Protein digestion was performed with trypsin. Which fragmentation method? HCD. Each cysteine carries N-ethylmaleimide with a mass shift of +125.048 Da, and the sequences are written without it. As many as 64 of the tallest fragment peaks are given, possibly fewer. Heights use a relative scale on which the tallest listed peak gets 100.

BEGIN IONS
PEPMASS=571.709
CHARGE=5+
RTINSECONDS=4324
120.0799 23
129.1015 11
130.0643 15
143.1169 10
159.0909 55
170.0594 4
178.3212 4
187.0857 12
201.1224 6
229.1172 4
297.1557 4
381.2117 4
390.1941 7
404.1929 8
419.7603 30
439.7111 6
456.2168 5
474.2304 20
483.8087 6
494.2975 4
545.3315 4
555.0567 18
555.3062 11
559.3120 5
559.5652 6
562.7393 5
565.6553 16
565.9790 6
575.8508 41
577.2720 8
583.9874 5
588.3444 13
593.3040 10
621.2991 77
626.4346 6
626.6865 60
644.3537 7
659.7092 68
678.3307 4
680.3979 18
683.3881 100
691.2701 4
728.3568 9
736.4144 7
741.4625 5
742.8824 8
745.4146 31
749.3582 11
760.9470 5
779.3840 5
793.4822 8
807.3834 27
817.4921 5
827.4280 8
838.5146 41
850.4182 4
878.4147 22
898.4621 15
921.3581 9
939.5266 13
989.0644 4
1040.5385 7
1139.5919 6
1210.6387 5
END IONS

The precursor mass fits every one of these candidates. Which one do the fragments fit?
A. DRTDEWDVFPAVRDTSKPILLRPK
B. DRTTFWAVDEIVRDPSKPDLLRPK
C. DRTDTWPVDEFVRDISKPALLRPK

Candidate B.

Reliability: 99%
Fragment assignments:
y18+++	683.3881
b5	621.2991
y17+++	659.7092
y16+++	626.6865
imm W	159.0909
y10++	575.8508
y7	838.5146
y19+++	745.4146
y7++	419.7603
b6	807.3834
imm F	120.0799
b7	878.4147
b4	474.2304
y16++	939.5266
y15+++	588.3444
y1-H2O	129.1015
a5	593.3040
b6++	404.1929
b7++	439.7111
y5	626.4346
int(DL-CO)	201.1224
y8++	483.8087
y13++	760.9470
a6	779.3840
y14++	817.4921
y6	741.4625
b4-H2O	456.2168
int(DL)	229.1172
y17++	989.0644
y14+++	545.3315
a7	850.4182